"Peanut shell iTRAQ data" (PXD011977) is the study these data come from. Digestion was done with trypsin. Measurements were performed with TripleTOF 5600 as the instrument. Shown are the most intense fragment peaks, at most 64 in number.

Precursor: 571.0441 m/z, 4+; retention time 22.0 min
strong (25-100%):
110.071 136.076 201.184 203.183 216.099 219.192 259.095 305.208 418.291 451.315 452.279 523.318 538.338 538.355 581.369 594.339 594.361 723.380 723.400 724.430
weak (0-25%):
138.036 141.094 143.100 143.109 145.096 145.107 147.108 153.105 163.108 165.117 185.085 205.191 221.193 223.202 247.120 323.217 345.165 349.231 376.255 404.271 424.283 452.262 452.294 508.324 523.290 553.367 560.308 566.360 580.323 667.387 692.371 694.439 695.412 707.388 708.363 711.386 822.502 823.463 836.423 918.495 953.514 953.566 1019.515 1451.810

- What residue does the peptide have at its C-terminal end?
  K, that is, lysine.

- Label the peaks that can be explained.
  136.076: imm Y
305.208: tag ion
424.283: a1
451.315: y1
452.279: b1
523.318: b2
538.355: y2
566.360: a3
594.361: b3
667.387: y3
695.412: a4
707.388: y4-17
723.400: b4
724.430: y4
953.514: y6
1019.515: b7-18

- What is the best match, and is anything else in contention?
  {"(+304.21)-FAAEVSQYQTQGESK(+304.21)": "99%"}

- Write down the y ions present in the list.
  y1, y2, y3, y4 and y6.

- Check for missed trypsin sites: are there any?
  None present.

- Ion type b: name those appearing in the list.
  b1, b2, b3 and b4.

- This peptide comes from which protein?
  Acyl-coenzyme A oxidase (Ahy_A03g015158, A0A445DZS7), residues 544 to 558.